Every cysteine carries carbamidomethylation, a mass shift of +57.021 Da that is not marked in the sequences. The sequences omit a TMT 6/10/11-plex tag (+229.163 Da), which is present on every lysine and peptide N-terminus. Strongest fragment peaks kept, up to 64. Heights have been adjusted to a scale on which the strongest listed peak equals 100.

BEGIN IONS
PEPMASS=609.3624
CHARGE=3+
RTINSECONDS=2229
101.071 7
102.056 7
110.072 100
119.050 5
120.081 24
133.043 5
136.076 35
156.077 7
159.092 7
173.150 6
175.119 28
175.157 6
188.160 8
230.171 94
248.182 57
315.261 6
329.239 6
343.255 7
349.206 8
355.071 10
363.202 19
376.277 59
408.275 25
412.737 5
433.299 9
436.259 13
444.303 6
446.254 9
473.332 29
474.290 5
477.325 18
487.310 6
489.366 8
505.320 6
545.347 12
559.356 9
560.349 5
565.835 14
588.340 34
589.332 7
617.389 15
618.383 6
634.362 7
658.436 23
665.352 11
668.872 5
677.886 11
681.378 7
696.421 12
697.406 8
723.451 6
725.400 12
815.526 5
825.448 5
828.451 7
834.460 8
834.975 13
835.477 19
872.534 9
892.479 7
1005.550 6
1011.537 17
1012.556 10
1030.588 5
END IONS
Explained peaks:
y1 175.119
y5 559.356
y6 696.421
y7 825.448
y8 1011.537
b1 343.255
b3 815.526
b3++ 408.275
b5++ 565.835
b6++ 634.362
b7++ 677.886
b7-H2O++ 668.872
a1 315.261
imm(E) 102.056
imm(H) 110.072
imm(W) 159.092
cleaved tag 230.171
Interpretation: LKDWEHSIALR 99%
Modifications: only the fixed ones; Molecular formula: C78[13C]8H138N20[15N]2O21; Calculated monoisotopic mass: 1825.0616 Da; Precursor mass error: +2.1 ppm; Explained intensity: 37%; Backbone bonds with an ion: 7 of 10; Protein's organism: Homo sapiens
Further peaks fit a co-eluting peptide: TLTIVDTGIGM(+15.99)TK/3 at m/z 608.69, with y1 376.277, b2 444.303, y2 477.325, b3 545.347, b4 658.436, y4 681.378, b6 872.534

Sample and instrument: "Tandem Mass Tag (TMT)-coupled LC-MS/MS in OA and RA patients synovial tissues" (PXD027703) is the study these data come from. The sample analysed here came from Homo sapiens. Recorded for this sample: run type: fraction series; material: synovial tissue; mixed groups: rheumatoid arthritis pools and osteoarthritis pools; extract: high pH reversed-phase peptide fraction. The enzyme used for digestion was trypsin. Fragmentation was carried out by HCD, with Q Exactive as the instrument.